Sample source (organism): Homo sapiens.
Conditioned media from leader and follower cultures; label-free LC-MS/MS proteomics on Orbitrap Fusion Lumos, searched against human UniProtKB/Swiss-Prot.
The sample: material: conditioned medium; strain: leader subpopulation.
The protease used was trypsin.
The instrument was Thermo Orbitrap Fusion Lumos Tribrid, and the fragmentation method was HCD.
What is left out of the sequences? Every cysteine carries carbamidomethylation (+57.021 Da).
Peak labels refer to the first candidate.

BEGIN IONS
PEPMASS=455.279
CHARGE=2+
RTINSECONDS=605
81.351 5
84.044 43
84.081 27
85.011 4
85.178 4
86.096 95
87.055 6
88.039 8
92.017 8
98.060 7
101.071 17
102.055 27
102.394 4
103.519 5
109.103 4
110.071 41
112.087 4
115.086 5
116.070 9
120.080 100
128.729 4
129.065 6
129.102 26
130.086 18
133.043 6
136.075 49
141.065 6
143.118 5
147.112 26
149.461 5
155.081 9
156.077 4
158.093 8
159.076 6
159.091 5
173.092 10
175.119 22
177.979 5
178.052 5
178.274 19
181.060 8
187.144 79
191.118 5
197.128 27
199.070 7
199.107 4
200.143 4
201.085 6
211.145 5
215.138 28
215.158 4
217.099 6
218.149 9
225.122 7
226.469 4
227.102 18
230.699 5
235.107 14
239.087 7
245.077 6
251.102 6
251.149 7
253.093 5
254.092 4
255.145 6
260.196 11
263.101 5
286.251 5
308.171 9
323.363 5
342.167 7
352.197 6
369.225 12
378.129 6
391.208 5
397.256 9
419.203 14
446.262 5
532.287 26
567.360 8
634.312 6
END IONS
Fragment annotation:
147.112: y1
260.196: y2
397.256: y3
567.360: y5
215.138: b2
129.102: y1-H2O
130.086: y1-NH3
197.128: b2-H2O
187.144: a2
308.171: GIH internal
84.044: imm(Q-NH3)
84.081: imm(K-NH3)
86.096: imm(L/I)
101.071: imm(Q)
110.071: imm(H)
Hits:
1) TLQGIHLK 0.60
Neutral mass: 908.543 Da